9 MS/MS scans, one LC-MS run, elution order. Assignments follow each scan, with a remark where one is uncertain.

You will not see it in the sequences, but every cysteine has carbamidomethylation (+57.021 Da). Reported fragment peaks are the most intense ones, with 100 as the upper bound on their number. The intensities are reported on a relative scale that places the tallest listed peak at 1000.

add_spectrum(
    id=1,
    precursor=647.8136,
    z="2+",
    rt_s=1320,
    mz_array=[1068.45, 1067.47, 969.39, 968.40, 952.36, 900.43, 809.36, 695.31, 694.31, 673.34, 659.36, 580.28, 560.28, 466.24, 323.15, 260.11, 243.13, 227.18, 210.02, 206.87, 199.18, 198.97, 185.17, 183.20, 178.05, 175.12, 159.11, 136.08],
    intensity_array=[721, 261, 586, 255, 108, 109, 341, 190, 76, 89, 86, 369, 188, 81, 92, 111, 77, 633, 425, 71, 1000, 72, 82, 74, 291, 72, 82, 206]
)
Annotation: 199.18 is a2, 1068.45 is y9, 227.18 is b2, 969.39 is y8, 580.28 is y5, 809.36 is y7, 695.31 is y6, 260.11 is int(VC), 952.36 is y8-NH3, 466.24 is y4, 175.12 is y1
Candidate: IIVCNN(deam)NFSGR
Match probability: 95%
Close rivals: IIVCNNN(deam)FSGR (confidence 5%)
Localization is not certain.

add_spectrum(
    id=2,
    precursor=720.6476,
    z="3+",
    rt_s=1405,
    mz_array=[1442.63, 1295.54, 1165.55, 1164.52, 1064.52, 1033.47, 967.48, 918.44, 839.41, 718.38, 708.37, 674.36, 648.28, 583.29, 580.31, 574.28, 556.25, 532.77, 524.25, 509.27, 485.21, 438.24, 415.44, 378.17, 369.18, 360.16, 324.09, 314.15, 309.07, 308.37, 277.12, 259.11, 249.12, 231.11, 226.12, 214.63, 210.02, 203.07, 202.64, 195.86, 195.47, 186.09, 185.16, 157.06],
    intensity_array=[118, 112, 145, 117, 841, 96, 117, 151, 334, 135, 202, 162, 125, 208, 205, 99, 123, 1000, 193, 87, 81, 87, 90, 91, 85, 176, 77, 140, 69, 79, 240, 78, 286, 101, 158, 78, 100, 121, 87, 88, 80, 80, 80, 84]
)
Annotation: 718.38 is y6, 648.28 is y11²⁺, 203.07 is b2, 1442.63 is y12, 1164.52 is y10, 1295.54 is y11
Candidate: SDENSAIFMDDSESDVNRK with an M+1 precursor
Match probability: 90%

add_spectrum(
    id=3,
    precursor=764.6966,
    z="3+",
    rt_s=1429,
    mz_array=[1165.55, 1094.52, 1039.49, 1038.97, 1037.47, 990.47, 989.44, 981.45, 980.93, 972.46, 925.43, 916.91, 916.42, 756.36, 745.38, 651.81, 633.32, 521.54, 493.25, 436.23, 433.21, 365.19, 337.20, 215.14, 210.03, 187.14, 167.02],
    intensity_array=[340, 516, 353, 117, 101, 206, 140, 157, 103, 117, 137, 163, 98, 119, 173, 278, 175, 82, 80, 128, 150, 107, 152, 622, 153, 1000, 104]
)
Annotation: 187.14 is a2, 215.14 is b2, 1039.49 is y17²⁺, 651.81 is b11²⁺, 990.47 is y8, 633.32 is y5, 916.91 is y15-NH3²⁺, 433.21 is y3, 925.43 is y15²⁺, 972.46 is y8-H2O, 365.19 is y6-NH3²⁺, 980.93 is y16-H2O²⁺, 916.42 is y15-H2O²⁺
Candidate: TLVEQCVNN(deam)DKDELTVEER
Match probability: 35%
Close rivals: TLVEQCVN(deam)NDKDELTVEER (confidence 35%); TLVEQ(deam)CVNNDKDELTVEER (confidence 5%)
Localization is not certain.

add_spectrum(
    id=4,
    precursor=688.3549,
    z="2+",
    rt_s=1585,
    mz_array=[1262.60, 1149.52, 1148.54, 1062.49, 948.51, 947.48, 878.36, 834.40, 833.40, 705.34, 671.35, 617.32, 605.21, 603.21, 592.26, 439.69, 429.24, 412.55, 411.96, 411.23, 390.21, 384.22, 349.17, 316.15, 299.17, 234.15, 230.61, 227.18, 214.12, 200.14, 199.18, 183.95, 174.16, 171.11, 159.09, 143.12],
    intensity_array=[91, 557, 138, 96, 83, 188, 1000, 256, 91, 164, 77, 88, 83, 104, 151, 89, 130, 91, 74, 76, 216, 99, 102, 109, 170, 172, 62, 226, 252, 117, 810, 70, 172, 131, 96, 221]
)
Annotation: 199.18 is a2, 1149.52 is y10, 834.40 is y7, 227.18 is b2, 947.48 is y8, 234.15 is y2, 705.34 is y6, 592.26 is y5, 429.24 is b4, 316.15 is int(LSD), 349.17 is y3, 1062.49 is y9, 1262.60 is y11, 671.35 is b6, 411.23 is b4-H2O
Candidate: ILSDIELNEN(deam)SK
Match probability: 95%

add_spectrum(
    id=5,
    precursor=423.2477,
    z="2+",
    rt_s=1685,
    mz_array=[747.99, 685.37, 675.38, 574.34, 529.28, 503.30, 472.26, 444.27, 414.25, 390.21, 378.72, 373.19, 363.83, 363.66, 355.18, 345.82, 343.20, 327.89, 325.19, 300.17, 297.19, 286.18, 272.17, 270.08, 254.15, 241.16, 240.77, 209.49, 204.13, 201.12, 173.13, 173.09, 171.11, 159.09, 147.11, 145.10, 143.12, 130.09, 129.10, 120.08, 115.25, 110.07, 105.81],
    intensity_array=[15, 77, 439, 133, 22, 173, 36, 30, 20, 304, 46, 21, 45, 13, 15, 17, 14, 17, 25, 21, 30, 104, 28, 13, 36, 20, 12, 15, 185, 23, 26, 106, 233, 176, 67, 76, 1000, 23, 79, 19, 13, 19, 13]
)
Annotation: 143.12 is a2, 675.38 is y6, 390.21 is y3, 171.11 is b2, 204.13 is y2, 159.09 is W immonium, 503.30 is y4, 574.34 is y5, 173.09 is int(TA), 286.18 is int(TAL), 129.10 is y1-H2O, 145.10 is int(TA-CO), 147.11 is y1, 472.26 is int(TALW), 254.15 is b3-H2O, 173.13 is int(VT-CO), 325.19 is b4-H2O, 130.09 is y1-NH3, 201.12 is int(VT), 373.19 is y3-NH3, 300.17 is int(LW), 414.25 is precursor-H2O²⁺, 343.20 is b4
Candidate: AVTALWGK
Match probability: 99%

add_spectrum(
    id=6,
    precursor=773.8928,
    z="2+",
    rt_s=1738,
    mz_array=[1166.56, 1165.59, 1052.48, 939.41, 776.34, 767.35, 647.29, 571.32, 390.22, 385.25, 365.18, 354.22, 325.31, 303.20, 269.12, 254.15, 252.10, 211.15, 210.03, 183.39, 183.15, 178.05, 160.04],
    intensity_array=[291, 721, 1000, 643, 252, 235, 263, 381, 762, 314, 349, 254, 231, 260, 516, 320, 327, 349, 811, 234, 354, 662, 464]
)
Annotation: 1052.48 is y9, 1165.59 is y10, 939.41 is y8, 269.12 is b3, 183.15 is int(PL-CO), 365.18 is b4-NH3, 211.15 is int(PL), 252.10 is b3-NH3, 647.29 is y6, 303.20 is y3, 776.34 is y7
Candidate: NGPLIIYENDN(deam)GVK
Match probability: 90%
Close rivals: NGPLIIYEN(deam)DNGVK (confidence 10%)
Localization is not certain.

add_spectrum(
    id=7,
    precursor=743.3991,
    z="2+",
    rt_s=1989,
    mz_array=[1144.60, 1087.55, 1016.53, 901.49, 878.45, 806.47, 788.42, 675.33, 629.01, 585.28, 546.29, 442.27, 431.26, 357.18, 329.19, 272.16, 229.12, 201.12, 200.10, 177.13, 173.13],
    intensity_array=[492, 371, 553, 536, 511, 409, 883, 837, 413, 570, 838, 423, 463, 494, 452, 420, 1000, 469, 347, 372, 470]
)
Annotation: 229.12 is b2, 788.42 is y7, 546.29 is y5, 675.33 is y6, 585.28 is b6, 1016.53 is y9, 901.49 is y8, 357.18 is int(DLGA), 1144.60 is y11, 201.12 is a2, 431.26 is y4, 1087.55 is y10
Candidate: IDLGADIIEN(deam)GLNK
Match probability: 98%

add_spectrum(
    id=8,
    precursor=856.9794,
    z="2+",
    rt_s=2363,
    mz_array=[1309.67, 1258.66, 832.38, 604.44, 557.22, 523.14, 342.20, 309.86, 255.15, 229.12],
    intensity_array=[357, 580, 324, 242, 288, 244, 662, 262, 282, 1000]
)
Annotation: 229.12 is b2, 342.20 is b3, 1258.66 is y10
Candidate: VELLKMLDHINIM(ox)K
Match probability: 30%
Close rivals: VELLKM(ox)LDHINIMK (confidence 25%)
Localization is not certain.

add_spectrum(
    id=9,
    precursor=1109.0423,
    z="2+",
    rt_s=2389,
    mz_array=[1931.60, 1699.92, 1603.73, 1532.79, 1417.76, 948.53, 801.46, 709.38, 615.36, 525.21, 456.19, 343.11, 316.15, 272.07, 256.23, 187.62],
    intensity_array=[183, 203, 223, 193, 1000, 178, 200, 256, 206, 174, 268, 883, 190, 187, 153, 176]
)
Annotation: 1417.76 is y13, 343.11 is b3, 456.19 is b4, 709.38 is y13²⁺, 615.36 is y5, 801.46 is y7, 1532.79 is y14, 272.07 is b2, 948.53 is y8, 525.21 is b5-H2O
Candidate: CQ(-nh3)ALSAADPGSDLFSVQALQR
Match probability: 40%

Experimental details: Conditions of this sample: organism: Plasmodium falciparum; strain: NF54; extract: streptavidin pull-down of biotinylated proteins; method: nanoLC-MS/MS Orbitrap Exploris 480 DDA positive mode. The proteins were cleaved with trypsin. Fragmented by HCD.